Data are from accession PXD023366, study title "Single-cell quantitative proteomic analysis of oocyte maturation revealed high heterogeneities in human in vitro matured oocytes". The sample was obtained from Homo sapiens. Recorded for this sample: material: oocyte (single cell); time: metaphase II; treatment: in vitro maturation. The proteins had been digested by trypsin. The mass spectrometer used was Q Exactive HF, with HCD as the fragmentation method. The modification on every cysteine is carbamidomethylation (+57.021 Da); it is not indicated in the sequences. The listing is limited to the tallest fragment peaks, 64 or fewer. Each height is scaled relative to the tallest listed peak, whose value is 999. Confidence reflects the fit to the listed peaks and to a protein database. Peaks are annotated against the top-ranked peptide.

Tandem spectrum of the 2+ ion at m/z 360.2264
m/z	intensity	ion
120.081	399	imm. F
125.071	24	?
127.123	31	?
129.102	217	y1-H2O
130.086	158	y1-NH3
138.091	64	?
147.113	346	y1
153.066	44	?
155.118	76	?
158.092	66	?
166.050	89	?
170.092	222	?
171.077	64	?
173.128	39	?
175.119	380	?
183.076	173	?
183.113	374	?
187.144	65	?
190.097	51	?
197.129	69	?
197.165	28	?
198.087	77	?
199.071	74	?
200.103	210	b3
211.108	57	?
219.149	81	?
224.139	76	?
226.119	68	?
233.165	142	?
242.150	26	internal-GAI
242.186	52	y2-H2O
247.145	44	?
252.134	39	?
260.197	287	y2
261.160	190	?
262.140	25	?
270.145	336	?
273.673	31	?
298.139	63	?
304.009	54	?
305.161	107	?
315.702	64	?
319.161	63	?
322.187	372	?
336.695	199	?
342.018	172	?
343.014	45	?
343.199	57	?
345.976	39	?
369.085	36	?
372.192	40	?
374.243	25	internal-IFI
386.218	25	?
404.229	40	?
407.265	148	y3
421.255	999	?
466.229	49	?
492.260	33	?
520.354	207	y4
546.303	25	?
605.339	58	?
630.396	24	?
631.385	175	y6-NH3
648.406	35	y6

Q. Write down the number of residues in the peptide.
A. The peptide has 7 residues.

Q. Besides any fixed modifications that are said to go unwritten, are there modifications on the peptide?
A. Negative.

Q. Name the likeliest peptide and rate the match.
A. AGAIFIK
How sure: good
Other possibilities: n/a

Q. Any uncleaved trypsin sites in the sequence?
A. Count: 0.

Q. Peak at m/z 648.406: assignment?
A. The ion observed at m/z 648.406 is y6. It represents the last 6 residues (GAIFIK), charge 1+.

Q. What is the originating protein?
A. Probable glucose sensor protein SLC5A4 (SLC5A4, Q9NY91), residues 164 to 170.